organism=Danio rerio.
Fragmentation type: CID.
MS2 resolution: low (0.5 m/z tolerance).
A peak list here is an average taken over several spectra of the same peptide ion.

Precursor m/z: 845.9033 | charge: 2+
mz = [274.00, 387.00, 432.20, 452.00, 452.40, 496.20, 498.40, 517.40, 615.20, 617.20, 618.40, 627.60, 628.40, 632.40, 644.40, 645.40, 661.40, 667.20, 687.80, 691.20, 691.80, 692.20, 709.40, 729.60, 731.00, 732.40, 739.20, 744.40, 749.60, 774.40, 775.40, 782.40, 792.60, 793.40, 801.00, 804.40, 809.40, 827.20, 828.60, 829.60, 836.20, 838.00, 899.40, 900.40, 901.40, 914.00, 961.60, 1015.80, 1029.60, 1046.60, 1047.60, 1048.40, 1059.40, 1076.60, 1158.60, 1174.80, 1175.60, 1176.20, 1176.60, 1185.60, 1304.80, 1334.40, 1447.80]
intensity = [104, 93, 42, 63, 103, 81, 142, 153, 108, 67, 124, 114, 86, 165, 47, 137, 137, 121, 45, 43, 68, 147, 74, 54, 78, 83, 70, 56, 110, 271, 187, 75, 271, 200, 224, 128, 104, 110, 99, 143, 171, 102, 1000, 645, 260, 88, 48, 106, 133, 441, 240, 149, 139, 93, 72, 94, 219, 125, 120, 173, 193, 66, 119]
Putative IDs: {"TGDIEEFPGLDC[Carbamidomethyl]LPK": 0.99}
Elemental formula: C74H115N17O26S
Matched intensity: 51%
Peak annotations:
* 517.40 = y4
* 632.40 = y5
* 899.40 = y8
* 1046.60 = y9
* 1175.60 = y10
* 1304.80 = y11
* 709.40 = y12 2+
* 274.00 = b3
* 645.40 = b6
* 792.60 = b7
* 1059.40 = b10
* 1174.80 = b11
* 1334.40 = b12
* 1447.80 = b13
* 1029.60 = y9-NH3
* 1158.60 = y10-NH3
* 498.40 = b5-H2O
* 774.40 = b7-H2O
* 617.20 = a6
* 900.40 = y8 13C
* 1047.60 = y9 13C